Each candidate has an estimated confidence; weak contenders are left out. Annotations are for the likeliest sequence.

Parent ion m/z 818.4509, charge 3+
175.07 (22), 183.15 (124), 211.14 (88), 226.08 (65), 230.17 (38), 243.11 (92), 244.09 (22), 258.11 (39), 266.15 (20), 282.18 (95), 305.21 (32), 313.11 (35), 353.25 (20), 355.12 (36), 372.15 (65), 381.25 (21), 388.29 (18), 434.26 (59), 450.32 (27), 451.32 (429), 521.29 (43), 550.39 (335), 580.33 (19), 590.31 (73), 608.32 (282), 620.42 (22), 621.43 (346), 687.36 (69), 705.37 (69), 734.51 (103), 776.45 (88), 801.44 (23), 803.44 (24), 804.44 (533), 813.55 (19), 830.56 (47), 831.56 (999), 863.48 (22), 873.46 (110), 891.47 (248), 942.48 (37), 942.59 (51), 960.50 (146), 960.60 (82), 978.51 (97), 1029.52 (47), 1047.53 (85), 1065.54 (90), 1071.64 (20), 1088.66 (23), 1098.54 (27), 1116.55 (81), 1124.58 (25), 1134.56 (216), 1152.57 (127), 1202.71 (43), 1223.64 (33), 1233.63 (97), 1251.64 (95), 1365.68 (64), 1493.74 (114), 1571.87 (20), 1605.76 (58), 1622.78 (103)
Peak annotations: 175.07 int(SS); 183.15 int(PL-CO); 211.14 int(PL); 243.11 int(NQ); 258.11 int(QE); 282.18 int(PLA); 305.21 whole tag; 372.15 int(NQE); 381.25 int(PLAV); 434.26 b(1); 451.32 y(1); 521.29 b(2); 550.39 y(2); 580.33 a(3); 590.31 b(3)-H2O; 608.32 b(3); 621.43 y(3); 687.36 b(4)-H2O; 705.37 b(4); 734.51 y(4); 776.45 a(5); 804.44 b(5); 831.56 y(5); 863.48 a(6); 873.46 b(6)-H2O; 891.47 b(6); 942.59 y(6)-H2O; 960.50 b(7)-H2O; 960.60 y(6); 978.51 b(7); 1047.53 b(8)-H2O; 1065.54 b(8); 1071.64 y(7)-NH3; 1088.66 y(7); 1124.58 a(9); 1134.56 b(9)-H2O; 1152.57 b(9); 1202.71 y(8); 1223.64 a(10); 1233.63 b(10)-H2O; 1251.64 b(10); 1365.68 b(11); 1493.74 b(12); 1605.76 b(13)-NH3; 1622.78 b(13)
Best candidate: (tmtpro)-ESSPVSSSSVNQEPLAVK(tmtpro)
ID confidence: very strong, 99%
Next best: none
Modifications: a TMTpro tag on the N-terminus and a TMTpro tag on K18
Molecular formula: C93[13C]14H179N23[15N]4O37
Error: +0.1 ppm
Share of listed intensity explained: 90%
Protein match: DmX-like protein 1 (Dmxl1, A0A8I5ZU67)
Position in protein: 2432-2449
Species: Rattus norvegicus
Measured neutral mass: 2452.331 Da
Order taken from the database: none

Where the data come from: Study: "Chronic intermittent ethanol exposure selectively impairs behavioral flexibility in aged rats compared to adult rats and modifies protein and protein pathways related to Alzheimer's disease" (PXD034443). Species: Rattus norvegicus. Experimental condition: material: hippocampus; time: young adult (8 weeks old at start); tmt mix: ethanol gavage and water gavage rats; fraction: 20. Proteins were proteolysed with trypsin. The data come from Q Exactive HF.